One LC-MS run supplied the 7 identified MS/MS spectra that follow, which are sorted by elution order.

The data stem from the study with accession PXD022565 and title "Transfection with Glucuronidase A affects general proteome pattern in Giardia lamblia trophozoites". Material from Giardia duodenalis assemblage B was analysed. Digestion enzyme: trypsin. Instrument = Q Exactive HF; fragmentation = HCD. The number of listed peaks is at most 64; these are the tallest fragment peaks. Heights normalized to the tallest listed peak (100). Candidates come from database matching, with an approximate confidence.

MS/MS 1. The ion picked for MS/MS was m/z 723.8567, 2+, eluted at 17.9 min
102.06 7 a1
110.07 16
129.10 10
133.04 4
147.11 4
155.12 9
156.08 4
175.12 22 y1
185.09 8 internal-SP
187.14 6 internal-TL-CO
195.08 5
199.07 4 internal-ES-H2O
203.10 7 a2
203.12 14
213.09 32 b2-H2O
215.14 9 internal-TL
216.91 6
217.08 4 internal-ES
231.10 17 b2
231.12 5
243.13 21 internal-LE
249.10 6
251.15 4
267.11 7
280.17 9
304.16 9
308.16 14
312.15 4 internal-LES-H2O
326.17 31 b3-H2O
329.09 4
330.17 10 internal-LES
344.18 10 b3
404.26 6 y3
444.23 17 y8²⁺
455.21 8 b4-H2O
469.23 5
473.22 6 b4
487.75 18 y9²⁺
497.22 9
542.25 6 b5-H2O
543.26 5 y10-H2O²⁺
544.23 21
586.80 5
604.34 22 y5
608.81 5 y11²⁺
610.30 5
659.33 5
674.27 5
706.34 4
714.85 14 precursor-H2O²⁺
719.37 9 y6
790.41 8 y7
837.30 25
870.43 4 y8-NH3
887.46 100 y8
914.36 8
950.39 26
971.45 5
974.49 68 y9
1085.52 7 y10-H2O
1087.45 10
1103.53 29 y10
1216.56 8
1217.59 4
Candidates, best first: {"ETLESPADAETKR": "firm, 99%"}
Chemical formula: C59H99N17O25
Precursor mass error: -0.7 ppm
Intensity explained: 65%

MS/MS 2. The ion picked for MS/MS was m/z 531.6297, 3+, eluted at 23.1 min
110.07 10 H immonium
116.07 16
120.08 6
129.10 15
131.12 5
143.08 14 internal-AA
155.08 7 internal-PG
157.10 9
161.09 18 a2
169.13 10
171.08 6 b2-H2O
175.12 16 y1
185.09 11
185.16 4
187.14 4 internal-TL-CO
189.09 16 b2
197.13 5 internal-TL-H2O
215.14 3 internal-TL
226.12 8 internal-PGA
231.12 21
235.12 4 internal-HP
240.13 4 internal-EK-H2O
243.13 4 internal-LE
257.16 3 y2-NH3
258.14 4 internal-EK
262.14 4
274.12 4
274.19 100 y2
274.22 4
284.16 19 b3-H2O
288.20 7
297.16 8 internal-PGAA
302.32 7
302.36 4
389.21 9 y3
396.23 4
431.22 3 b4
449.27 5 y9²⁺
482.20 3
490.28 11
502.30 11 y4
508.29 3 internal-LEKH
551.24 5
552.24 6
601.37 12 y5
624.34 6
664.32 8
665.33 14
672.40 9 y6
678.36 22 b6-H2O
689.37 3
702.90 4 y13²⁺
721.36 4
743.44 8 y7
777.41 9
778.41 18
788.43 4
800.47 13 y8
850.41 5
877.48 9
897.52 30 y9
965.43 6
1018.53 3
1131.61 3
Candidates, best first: {"STLEKHPGAAVIDVR": "firm, 99%"}
Chemical formula: C69H117N21O22
Precursor mass error: -0.6 ppm
Intensity explained: 61%

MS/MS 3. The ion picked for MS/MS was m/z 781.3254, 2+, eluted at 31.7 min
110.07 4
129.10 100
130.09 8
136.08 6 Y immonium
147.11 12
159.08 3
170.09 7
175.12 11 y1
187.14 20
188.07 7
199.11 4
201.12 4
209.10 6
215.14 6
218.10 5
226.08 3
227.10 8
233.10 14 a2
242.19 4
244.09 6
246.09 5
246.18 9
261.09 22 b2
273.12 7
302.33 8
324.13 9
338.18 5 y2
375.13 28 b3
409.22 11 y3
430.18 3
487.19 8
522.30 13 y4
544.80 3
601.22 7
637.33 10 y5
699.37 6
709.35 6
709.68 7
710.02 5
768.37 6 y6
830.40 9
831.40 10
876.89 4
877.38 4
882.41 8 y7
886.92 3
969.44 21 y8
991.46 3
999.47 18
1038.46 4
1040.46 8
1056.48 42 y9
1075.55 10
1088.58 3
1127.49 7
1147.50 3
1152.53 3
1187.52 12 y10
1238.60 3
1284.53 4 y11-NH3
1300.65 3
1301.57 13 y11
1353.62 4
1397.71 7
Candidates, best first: {"MENMSSNMDIAYR": "firm, 99%"}
Chemical formula: C62H100N18O23S3
Precursor mass error: -0.5 ppm
Intensity explained: 36%

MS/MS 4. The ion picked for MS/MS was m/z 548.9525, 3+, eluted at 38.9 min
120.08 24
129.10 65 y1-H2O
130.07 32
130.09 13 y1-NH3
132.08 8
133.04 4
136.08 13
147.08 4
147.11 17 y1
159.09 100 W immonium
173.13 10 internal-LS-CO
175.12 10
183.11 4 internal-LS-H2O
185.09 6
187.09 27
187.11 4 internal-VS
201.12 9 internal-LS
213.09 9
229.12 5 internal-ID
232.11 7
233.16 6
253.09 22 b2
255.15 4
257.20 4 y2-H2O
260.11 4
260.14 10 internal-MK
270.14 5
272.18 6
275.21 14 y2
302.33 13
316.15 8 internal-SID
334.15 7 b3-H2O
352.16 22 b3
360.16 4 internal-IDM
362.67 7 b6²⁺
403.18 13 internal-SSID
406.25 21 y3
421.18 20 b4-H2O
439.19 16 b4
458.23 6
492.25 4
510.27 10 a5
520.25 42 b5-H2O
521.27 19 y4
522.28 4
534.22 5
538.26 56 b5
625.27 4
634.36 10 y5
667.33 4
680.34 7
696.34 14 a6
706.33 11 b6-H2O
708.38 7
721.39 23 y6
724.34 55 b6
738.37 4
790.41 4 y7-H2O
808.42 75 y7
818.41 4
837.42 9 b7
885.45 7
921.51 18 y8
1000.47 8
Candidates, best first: {"HDVSVWLSSIDMKK": "firm, 99%"}
Chemical formula: C73H117N19O22S
Precursor mass error: +0.9 ppm
Intensity explained: 75%
Protein: GTA-1/SAM domain protein (QR46_0135, A0A132P0J8)
Position in protein: 21-34

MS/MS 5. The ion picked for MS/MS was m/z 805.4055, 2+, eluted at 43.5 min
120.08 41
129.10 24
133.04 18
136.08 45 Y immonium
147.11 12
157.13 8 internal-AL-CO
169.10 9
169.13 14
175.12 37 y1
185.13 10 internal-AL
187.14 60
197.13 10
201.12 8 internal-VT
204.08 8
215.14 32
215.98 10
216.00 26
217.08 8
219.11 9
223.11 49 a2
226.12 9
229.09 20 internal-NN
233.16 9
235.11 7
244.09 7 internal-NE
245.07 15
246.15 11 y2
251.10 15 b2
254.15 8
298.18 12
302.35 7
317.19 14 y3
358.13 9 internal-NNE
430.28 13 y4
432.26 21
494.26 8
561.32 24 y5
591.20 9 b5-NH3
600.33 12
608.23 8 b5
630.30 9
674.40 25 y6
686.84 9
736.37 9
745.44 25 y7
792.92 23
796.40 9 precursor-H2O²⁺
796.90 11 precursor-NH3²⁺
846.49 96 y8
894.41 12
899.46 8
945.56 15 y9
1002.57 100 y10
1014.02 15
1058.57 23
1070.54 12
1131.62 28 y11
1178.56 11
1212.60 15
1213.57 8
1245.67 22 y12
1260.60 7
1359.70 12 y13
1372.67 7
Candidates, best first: {"SYNNEGVTALMLAAR": "firm, 99%"}
Chemical formula: C68H112N20O23S
Precursor mass error: +2.1 ppm
Intensity explained: 53%
Protein: NEK-like kinase protein (QR46_0959, A0A132NZ57)
Position in protein: 362-376

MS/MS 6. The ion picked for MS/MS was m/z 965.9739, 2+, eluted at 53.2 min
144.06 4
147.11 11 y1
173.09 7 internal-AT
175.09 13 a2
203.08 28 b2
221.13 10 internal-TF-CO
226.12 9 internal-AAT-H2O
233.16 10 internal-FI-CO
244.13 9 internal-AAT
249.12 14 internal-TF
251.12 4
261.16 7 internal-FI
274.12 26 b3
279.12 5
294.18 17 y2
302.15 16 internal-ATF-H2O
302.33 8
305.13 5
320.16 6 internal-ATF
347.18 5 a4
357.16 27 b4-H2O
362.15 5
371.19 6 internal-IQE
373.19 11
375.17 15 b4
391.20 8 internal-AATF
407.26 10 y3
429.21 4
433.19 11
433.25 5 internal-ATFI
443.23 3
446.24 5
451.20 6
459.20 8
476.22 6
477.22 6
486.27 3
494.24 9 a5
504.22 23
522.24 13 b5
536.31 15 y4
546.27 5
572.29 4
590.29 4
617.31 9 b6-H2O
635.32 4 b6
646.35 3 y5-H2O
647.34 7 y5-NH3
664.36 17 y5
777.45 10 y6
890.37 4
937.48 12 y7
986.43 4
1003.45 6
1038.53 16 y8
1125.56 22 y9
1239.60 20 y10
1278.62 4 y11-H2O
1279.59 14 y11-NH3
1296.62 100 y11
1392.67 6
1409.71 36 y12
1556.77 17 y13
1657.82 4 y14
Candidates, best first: {"MAATFIGNSTC(+57.02)IQELFK": "firm, 99%"}
Chemical formula: C85H135N21O26S2
Precursor mass error: +0.2 ppm
Intensity explained: 80%
Protein: Tubulin beta chain (QR46_4886, A0A132NM57)
Position in protein: 363-379

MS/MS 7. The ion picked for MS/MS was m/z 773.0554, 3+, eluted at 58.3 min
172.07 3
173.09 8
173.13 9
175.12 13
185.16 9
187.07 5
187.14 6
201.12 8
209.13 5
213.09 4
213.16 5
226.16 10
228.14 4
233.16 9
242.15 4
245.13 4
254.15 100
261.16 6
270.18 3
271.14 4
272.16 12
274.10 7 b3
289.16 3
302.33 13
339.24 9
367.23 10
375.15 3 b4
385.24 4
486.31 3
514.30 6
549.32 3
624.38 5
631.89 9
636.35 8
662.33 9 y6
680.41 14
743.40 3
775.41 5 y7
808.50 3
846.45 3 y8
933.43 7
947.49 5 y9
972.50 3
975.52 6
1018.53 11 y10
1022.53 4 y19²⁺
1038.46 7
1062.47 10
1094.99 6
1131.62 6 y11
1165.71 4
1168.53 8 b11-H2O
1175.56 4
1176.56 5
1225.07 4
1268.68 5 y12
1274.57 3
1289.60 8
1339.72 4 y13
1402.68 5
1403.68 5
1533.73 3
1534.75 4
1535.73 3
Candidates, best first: {"SGETEDVFIAHLATALGC(+57.02)GQIK": "good, 90%"}
Chemical formula: C100H161N27O34S
Precursor mass error: +1.0 ppm
Intensity explained: 15%